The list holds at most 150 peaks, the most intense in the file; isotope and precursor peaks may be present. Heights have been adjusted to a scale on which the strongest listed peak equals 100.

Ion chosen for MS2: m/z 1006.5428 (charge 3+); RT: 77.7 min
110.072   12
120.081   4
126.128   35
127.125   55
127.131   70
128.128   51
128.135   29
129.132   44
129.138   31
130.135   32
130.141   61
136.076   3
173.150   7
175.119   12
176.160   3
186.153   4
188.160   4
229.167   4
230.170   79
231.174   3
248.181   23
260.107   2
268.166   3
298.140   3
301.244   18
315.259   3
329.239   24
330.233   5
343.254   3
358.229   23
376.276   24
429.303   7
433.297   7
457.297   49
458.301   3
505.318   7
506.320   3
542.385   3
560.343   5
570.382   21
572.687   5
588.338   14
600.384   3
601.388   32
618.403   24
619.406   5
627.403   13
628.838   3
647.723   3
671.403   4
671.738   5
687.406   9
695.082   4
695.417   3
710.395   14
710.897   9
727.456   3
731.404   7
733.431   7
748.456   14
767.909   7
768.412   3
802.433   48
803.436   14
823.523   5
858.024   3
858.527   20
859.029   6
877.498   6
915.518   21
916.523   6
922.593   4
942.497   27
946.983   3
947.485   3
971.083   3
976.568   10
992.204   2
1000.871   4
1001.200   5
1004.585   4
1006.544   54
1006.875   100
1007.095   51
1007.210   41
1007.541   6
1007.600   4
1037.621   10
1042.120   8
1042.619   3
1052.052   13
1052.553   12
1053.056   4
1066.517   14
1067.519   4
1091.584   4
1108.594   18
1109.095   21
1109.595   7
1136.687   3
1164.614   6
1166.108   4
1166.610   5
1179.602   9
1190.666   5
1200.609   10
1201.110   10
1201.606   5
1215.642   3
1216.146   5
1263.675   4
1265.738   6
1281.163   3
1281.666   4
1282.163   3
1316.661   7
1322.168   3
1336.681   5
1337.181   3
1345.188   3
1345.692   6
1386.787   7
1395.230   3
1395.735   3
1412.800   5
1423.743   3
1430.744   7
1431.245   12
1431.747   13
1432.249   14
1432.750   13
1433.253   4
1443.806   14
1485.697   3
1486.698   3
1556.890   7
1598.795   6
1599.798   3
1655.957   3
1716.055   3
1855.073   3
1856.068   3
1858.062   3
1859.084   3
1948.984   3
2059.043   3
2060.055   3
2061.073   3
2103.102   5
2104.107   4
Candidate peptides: {"(+229.16)-VQMVDLPLGATEDRVC(+57.02)GTIDIEK(+229.16)": "high"}
Modifications: a TMT 6/10/11-plex tag on the N-terminus, carbamidomethylation on C16 and a TMT 6/10/11-plex tag on K23 | Theoretical neutral mass: 3016.5979 Da | Mass error: +2.9 ppm | Explained intensity: 66% | Bond coverage: 16 of 22 | Source protein: Mg-protoporphyrin IX chelatase (Synpcc7942_0583, Q31QQ4) | Residues: 104-126 | Protein's organism: Synechococcus elongatus | Precursor neutral mass: 3016.607 Da | Order not fixed by the main ion series: P7-L8, G9-E12, G17-I19
Marked peaks: prec^3+ isotope = 1006.88 | cleaved tag = 230.17 | tag reporter = 127.13 | tag reporter = 130.14 | tag reporter = 127.13 | prec^3+ = 1006.54 | tag reporter = 128.13 | b2 = 457.30 | b5 = 802.43 | tag reporter = 129.13 | prec^3+ 2nd isotope = 1007.21 | tag reporter = 126.13 | tag reporter = 130.14 | tag reporter = 129.14 | tag reporter = 128.14 | b1 = 329.24 | y1 = 376.28 | y3 = 618.40 | y18^2+ isotope = 1109.10 | b6 = 915.52 | a1 = 301.24 | y18^2+ = 1108.59 | y10^2+ = 710.40 | b5 isotope = 803.44 | b3 = 588.34 | y17^2+ = 1052.05 | y17^2+ isotope = 1052.55 | b20^2+ isotope = 1201.11 | b20^2+ = 1200.61 | b4 = 687.41 | y10^2+ isotope = 710.90 | y2 = 505.32 | y18^2+ 2nd isotope = 1109.60 | a2 = 429.30 | y4 = 733.43 | y11^2+ = 767.91 | y22^2+ isotope = 1345.69 | prec^3+ 3rd isotope = 1007.54 | b6 isotope = 916.52 | y8 = 1164.61 | y19^2+ isotope = 1166.61 | y22-NH3^2+ = 1336.68 | y17 = 2103.10 | b20^2+ 2nd isotope = 1201.61 | y3 isotope = 619.41 | y20^2+ isotope = 1216.15 | a3 = 560.34 | prec-NH3^3+ isotope = 1001.20 | prec-NH3^3+ = 1000.87 | y9 = 1263.68 | y7 = 1004.59 | y21^2+ isotope = 1281.67 | y19^2+ = 1166.11 | y17^2+ 2nd isotope = 1053.06 | y17 isotope = 2104.11 | y20^2+ = 1215.64 | y15^2+ = 946.98 | y22-NH3^2+ isotope = 1337.18 | y11^2+ isotope = 768.41 | cleaved tag isotope = 231.17 | y21^2+ = 1281.16 | y21^2+ 2nd isotope = 1282.16 | int(PLG) = 268.17 | b2 isotope = 458.30 | y22^2+ = 1345.19 | y2 isotope = 506.32 | y15^2+ isotope = 947.49 | int(QM) = 260.11
Probably mixed in: (+229.16)-QVIGPVVDVEFPAGK(+229.16), charge 2, m/z 1007.10; its peaks: y2 = 433.30 | b3 = 570.38 | y4 = 601.39 | b4 = 627.40 | y5 = 748.46 | b6 = 823.52 | y6 = 877.50 | b7 = 922.59 | y7 = 976.57 | b8 = 1037.62 | b9 = 1136.69 | y9 = 1190.67 | b10 = 1265.74 | y11 = 1386.79 | b11 = 1412.80 | y12 = 1443.81 | y13 = 1556.89 | y14 = 1655.96

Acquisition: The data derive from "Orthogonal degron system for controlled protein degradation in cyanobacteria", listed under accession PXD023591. The material is from Synechococcus elongatus PCC 7942 = FACHB-805. The sample: strain: PCC 7942; method: TMT labelling, nanoLC-MS/MS Q Exactive HF-X, HCD DDA; mixed conditions: uninduced, 2 h induced, 4 h induced degron system (3 replicates each). Proteolysis was carried out with trypsin.